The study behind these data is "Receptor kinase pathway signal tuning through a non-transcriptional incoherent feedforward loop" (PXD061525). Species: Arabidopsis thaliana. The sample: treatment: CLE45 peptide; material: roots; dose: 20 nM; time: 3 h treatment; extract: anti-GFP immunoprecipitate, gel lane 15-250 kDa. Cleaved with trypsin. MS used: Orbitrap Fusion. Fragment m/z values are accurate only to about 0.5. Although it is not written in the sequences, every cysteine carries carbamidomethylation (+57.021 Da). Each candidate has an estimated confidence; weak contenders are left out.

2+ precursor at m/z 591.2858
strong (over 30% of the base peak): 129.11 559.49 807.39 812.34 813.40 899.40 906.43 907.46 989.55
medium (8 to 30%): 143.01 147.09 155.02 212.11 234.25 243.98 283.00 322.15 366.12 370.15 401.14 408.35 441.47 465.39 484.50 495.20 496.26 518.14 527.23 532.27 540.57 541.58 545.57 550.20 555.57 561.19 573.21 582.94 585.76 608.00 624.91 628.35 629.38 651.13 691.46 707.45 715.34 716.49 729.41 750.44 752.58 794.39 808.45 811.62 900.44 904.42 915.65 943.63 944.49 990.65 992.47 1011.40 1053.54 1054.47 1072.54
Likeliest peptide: KM(+15.99)VGGSDVGGMK [very strong]
PTMs: oxidation on M2
Molecular formula: C47H84N14O17S2
Precursor mass error: -0.8 ppm
Bond coverage: 7 of 11
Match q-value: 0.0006
Species: Arabidopsis thaliana
Stretches of unproven order: G5-D7, V8-G10
Explained peaks:
y1-H2O 129.11
y1 147.09
y11++ 527.23
b7 691.46
y8 750.44
y9 807.39
b10 904.42
y10 906.43
y10 M+1 907.46
y11 1053.54
y11 M+1 1054.47